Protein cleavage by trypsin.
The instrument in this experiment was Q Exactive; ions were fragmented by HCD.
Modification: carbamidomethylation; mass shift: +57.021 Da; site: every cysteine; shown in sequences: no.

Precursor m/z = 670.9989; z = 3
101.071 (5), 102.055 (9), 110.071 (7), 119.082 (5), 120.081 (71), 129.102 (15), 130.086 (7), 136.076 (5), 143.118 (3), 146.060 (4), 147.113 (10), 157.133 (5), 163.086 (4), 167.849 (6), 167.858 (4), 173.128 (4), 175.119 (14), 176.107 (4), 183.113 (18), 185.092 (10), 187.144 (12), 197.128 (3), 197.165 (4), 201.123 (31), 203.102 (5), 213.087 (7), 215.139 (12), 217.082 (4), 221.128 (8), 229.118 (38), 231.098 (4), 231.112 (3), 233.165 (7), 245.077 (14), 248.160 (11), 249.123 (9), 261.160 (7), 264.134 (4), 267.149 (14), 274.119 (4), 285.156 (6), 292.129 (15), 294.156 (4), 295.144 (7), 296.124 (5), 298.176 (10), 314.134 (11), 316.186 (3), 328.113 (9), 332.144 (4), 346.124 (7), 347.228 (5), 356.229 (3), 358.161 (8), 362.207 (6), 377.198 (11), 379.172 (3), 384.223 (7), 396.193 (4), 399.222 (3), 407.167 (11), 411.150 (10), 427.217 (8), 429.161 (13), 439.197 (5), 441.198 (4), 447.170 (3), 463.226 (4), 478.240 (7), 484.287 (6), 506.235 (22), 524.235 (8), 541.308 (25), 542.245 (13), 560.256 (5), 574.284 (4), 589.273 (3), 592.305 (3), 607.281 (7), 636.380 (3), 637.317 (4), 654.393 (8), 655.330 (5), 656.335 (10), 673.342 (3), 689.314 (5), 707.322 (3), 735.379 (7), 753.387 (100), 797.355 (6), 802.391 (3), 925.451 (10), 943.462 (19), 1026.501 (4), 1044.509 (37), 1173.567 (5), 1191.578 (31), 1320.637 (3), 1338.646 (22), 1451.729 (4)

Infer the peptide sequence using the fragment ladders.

The precursor appears at m/z 670.9989 with charge 3+; its neutral mass is 2009.975 Da.

Series: y; read from: C-terminus; start: water plus a proton (19.018):
y1 147.113: +128.095 = K
y2 248.160: +101.047 = T
y3 347.228: +99.068 = V
y4 484.287: +137.059 = H
y5 541.308: +57.021 = G
y6 656.335: +115.027 = D
y7 753.387: +97.052 = P
y8 943.462: +190.075 = W(+3.99)
y9 1044.509: +101.047 = T
y10 1191.578: +147.069 = F
y11 1338.646: +147.068 = F
y12 1451.729: +113.083 = L/I
Step from the final y ion to the whole peptide (MH+): 559.25 = a stretch that the mass alone does not identify

The b series is read from the N-terminus and starts from a proton (1.007):
b2 229.118: +228.111 = possibly D + L/I, or E + V, or M + P (order not shown)
b3 358.161: +129.043 = E
b5 560.256: +202.095 = possibly A + M, or T + T (order not shown)
b6 673.342: +113.086 = L/I

Reading, N- to C-terminus: [228.111 Da]E[202.095 Da]LFFTW[Trp->Kynurenin]PDGHVTK (unresolved stretches are given as masses). L = Leu or Ile.

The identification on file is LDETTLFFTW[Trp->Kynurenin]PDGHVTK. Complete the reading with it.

228.111: LD, 228.111 by calculation
202.095: TT, 202.095 by calculation
Total: 2009.973 Da calculated, 2009.975 Da from the precursor.

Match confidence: fairly high
Annotated peaks: 147.11 -> y1 | 248.16 -> y2 | 347.23 -> y3 | 484.29 -> y4 | 541.31 -> y5 | 656.34 -> y6 | 753.39 -> y7 | 377.20 -> y7++ | 943.46 -> y8 | 1044.51 -> y9 | 1191.58 -> y10 | 1338.65 -> y11 | 1451.73 -> y12 | 229.12 -> b2 | 358.16 -> b3 | 560.26 -> b5 | 673.34 -> b6 | 129.10 -> y1-H2O | 130.09 -> y1-NH3 | 735.38 -> y7-H2O | 925.45 -> y8-H2O | 463.23 -> y8-H2O++ | 1026.50 -> y9-H2O | 1173.57 -> y10-H2O | 1320.64 -> y11-H2O | 441.20 -> b4-H2O | 542.25 -> b5-H2O | 655.33 -> b6-H2O | 802.39 -> b7-H2O | 201.12 -> a2 | 185.09 -> internal PD-CO | 187.14 -> internal TL-CO | 197.13 -> internal TL-H2O | 203.10 -> internal TT | 213.09 -> internal PD | 215.14 -> internal TL | 217.08 -> internal DE-CO | 221.13 -> internal FT-CO | 231.10 -> internal ET | 231.11 -> internal FT-H2O | 233.17 -> internal LF-CO | 245.08 -> internal DE | 249.12 -> internal FT | 261.16 -> internal LF | 264.13 -> internal TW[Trp->Kynurenin]-CO | 267.15 -> internal FF-CO | 274.12 -> internal TW[Trp->Kynurenin]-H2O | 292.13 -> internal TW[Trp->Kynurenin] | 294.16 -> internal GHV | 295.14 -> internal FF | 298.18 -> internal TTL-H2O | 314.13 -> internal ETT-H2O | 316.19 -> internal TTL | 328.11 -> internal DET-H2O | 332.14 -> internal ETT | 346.12 -> internal DET | 362.21 -> internal TLF | 396.19 -> internal FFT | 407.17 -> internal PDGH | 439.20 -> internal FTW[Trp->Kynurenin] | 447.17 -> internal DETT | 506.24 -> internal PDGHV | 607.28 -> internal PDGHVT | 102.06 -> Imm-E | 110.07 -> Imm-H | 120.08 -> Imm-F